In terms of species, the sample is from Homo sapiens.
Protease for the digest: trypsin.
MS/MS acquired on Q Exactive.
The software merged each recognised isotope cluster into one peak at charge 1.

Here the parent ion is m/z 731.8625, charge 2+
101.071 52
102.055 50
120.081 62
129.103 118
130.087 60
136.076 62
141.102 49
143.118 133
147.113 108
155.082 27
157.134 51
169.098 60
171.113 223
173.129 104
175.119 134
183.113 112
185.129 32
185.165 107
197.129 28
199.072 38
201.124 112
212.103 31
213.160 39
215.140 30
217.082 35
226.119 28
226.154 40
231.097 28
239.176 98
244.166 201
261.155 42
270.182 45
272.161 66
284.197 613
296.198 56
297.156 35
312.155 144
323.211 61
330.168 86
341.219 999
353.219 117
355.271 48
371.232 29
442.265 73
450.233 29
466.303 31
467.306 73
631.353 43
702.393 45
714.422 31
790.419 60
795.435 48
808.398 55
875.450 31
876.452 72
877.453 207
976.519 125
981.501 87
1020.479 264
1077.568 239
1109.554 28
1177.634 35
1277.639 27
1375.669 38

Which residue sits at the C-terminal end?
R, arginine.

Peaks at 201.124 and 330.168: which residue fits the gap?
Observed difference: 129.044. Matching residue: glutamate (E). Residue mass: 129.043.

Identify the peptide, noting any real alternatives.
ISELPDNMLSTSR 0.99

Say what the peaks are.
102.055 is E immonium, 173.129 is a2, 175.119 is y1, 183.113 is b2-H2O, 201.124 is b2, 312.155 is b3-H2O, 330.168 is b3, 450.233 is y4, 808.398 is y7, 1020.479 is y9

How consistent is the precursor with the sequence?
Calculation gives m/z 731.8639, hence an error of -2.0 ppm.

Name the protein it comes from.
MAX gene-associated protein (MGA, Q8IWI9), residues 483 to 495.

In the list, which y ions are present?
y1, y4, y7 and y9.

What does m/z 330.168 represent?
The ion observed at m/z 330.168 is b3. It represents the first 3 residues (ISE), charge 1+.